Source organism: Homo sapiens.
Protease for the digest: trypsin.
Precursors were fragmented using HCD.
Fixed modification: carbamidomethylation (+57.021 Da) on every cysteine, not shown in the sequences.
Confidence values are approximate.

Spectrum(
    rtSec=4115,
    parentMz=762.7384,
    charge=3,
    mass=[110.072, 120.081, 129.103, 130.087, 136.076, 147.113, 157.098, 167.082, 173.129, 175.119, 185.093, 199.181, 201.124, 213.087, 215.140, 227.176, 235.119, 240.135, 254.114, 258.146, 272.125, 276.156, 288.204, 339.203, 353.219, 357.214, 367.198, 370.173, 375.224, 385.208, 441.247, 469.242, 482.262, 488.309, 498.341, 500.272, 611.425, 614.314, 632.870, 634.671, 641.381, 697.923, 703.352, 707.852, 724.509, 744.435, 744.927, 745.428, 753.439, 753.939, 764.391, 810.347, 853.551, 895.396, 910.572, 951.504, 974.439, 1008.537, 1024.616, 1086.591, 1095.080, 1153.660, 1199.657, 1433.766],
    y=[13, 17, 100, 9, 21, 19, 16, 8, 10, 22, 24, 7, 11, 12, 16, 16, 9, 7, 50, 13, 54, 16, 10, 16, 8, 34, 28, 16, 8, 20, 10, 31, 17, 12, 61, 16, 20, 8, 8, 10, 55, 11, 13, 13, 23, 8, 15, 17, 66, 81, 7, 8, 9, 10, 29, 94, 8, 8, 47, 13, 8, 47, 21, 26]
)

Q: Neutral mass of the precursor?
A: Mass (neutral) 2285.193 Da, computed as (m/z − 1.00728) × 3.

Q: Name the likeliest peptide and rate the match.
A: {"PSSLPGSQVPHPTLDAVDLVEK": "very high, 99%"}

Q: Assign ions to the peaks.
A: 110.072 imm H, 129.103 y1-H2O, 130.087 y1-NH3, 147.113 y1, 157.098 a2, 167.082 b2-H2O, 185.093 b2, 254.114 b3-H2O, 258.146 y2-H2O, 272.125 b3, 276.156 y2, 357.214 y3-H2O, 367.198 b4-H2O, 370.173 internal-PGSQ, 375.224 y3, 385.208 b4, 469.242 internal-PGSQV, 482.262 b5, 488.309 y4, 951.504 y18^2, 1095.080 y21^2, 1199.657 y11, 1433.766 y13
Probably mixed in: ELKENGELLPILR/2 at m/z 762.44, with 175.119 y1, 288.204 y2, 498.341 y4, 500.272 b4, 611.425 y5, 614.314 b5, 724.509 y6, 853.551 y7, 910.572 y8, 1024.616 y9, 1153.660 y10